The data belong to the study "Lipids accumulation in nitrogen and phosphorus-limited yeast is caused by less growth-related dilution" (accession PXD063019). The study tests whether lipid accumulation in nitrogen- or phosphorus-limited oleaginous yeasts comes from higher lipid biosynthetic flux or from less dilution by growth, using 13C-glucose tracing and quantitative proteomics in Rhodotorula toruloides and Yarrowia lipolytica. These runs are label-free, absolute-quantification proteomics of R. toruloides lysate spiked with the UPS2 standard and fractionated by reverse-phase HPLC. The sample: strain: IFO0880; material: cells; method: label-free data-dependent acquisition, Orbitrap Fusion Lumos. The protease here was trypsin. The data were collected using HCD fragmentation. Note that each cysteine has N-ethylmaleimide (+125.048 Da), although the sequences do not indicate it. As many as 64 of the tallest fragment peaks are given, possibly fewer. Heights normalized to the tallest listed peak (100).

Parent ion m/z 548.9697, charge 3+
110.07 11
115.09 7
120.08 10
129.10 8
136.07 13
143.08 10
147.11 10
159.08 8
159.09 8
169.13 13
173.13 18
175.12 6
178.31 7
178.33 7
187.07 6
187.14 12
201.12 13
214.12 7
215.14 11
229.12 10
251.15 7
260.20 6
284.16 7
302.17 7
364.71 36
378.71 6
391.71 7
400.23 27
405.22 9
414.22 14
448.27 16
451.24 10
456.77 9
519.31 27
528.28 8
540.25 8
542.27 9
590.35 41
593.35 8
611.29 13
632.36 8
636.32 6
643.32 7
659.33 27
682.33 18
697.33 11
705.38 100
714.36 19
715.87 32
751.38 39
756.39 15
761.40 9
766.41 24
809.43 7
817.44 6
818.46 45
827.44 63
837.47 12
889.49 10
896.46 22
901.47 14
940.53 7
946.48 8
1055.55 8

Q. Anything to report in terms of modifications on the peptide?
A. None to report.

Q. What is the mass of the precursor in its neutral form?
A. It comes to 1643.887 Da, via (m/z − 1.00728) × 3.

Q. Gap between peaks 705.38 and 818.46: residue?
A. gap=113.08; residue=leucine or isoleucine (L/I); residue mass=113.08

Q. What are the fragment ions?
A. 147.11 (y1) | 260.20 (y2) | 448.27 (y4) | 519.31 (y5) | 590.35 (y6) | 705.38 (y7) | 818.46 (y8) | 889.49 (y9) | 715.87 (y13²⁺) | 766.41 (y14²⁺) | 215.14 (b2) | 593.35 (b5) | 756.39 (b6) | 378.71 (b6²⁺) | 827.44 (b7) | 414.22 (b7²⁺) | 940.53 (b8) | 1055.55 (b9) | 528.28 (b9²⁺) | 129.10 (y1-H2O) | 809.43 (b7-H2O) | 405.22 (b7-H2O²⁺) | 187.14 (a2) | 115.09 (internal AA-CO) | 143.08 (internal AA) | 159.08 (internal AS) | 187.07 (internal DA) | 229.12 (internal LD) | 251.15 (internal LH) | 542.27 (internal LHQY) | 110.07 (imm H) | 136.07 (imm Y)

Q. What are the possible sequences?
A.
1) LTLHQYALDAASTIK	99%
Probably mixed in: SITLAAMAYR [z=2] - 175.12 (y1) | 201.12 (b2) | 302.17 (b3) | 611.29 (y5) | 682.33 (y6) | 896.46 (y8)